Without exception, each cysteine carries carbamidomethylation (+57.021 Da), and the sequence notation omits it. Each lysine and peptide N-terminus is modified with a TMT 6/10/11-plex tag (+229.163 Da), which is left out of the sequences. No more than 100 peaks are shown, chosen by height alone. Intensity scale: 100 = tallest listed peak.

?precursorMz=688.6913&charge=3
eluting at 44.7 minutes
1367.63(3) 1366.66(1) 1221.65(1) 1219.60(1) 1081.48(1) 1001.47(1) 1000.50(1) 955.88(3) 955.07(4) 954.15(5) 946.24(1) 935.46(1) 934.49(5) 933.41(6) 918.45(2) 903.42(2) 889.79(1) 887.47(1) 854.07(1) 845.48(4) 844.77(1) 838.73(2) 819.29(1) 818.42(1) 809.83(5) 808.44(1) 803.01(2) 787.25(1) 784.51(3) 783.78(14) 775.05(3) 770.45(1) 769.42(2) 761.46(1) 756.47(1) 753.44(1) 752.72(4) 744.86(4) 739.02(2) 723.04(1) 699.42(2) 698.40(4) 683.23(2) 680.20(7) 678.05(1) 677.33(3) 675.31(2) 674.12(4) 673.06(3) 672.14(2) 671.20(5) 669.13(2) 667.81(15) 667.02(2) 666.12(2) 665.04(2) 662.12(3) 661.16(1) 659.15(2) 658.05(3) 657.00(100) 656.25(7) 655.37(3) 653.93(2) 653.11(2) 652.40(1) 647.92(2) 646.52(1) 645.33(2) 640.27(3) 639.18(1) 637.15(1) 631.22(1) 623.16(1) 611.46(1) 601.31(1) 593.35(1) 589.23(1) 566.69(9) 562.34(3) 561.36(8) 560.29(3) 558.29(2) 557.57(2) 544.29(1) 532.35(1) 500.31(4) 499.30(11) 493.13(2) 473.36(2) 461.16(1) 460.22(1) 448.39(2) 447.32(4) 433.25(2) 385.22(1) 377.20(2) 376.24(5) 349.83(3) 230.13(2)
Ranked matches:
- GPN[Deamidated]GVYDFSQAHNAK (prob. 98%)
PTMs: deamidation on N3
Formula: C86[13C]8H140N22[15N]2O28
Monoisotopic mass: 2063.0478 Da
Precursor error: +2.1 ppm
Intensity explained: 21%
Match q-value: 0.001
Protein: Melanoma-associated antigen D1 (MAGED1, Q9Y5V3)
Protein positions: 87-101
Precursor neutral mass: 2063.052 Da
Annotated peaks: 349.83 = y4++, 376.24 = y1, 447.32 = y2, 448.39 = y2 iso1, 499.30 = b3, 500.31 = b3 iso1, 561.36 = y3, 562.34 = y3 iso1, 566.69 = y8++, 655.37 = b5, 698.40 = y4, 699.42 = y4 iso1, 783.78 = y12++, 933.41 = b7

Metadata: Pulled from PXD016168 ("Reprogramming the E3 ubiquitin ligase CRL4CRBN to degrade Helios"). Derived from Homo sapiens. The sample: run type: fraction series; strain: Jurkat; material: cells; health: T-cell acute lymphoblastic leukemia cell line; time: 4 hours; tmt channels: vehicle (DMSO) x3, ALV1 1 µM, ALV2 1 µM; fraction: 4. The digest was prepared with trypsin. Fragmentation by CID; spectra measured on Orbitrap Fusion Lumos. Fragment tolerance: 0.5 m/z.